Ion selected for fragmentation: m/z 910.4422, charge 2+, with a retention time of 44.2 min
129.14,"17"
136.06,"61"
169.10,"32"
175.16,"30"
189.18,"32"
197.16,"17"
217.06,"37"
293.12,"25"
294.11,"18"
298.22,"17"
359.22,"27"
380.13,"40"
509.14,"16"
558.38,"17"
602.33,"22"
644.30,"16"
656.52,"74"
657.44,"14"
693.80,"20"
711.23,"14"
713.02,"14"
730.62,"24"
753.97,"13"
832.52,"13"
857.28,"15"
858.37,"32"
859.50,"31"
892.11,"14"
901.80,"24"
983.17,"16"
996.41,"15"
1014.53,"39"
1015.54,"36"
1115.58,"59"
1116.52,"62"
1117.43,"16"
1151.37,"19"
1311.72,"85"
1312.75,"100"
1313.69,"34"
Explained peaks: y1 = 175.16, y3 = 359.22, y6 = 602.33, y8 = 858.37, y10 = 1014.53, y11 = 1115.58, y11²⁺ = 558.38, y13 = 1311.72, y13²⁺ = 656.52, b2 = 217.06, b3 = 380.13, b4 = 509.14, a2 = 189.18, imm(Y) = 136.06
Candidate: SEYEPVTGVQQGADAIR
Assignment confidence: 0.99
Formula: C77H122N22O29; Mass error: -2.7 ppm; Share of listed intensity explained: 47%; Bond coverage: 9 of 16; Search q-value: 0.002; Organism: Xenopus laevis; Measured neutral mass: 1818.870 Da; Stretches of unproven order: S1-E2, P5-V6, G8-V9, G12-D14, A15-I16

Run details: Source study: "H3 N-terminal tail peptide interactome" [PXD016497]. Species of origin: Xenopus laevis. Experimental condition: material: egg extract; extract: biotinylated H3.3 N-terminal tail peptide pull-down, streptavidin beads. Digestion protease: trypsin. Instrument: Orbitrap Fusion (fragmentation by HCD). Low-resolution MS/MS; allow 0.5 m/z on fragment masses.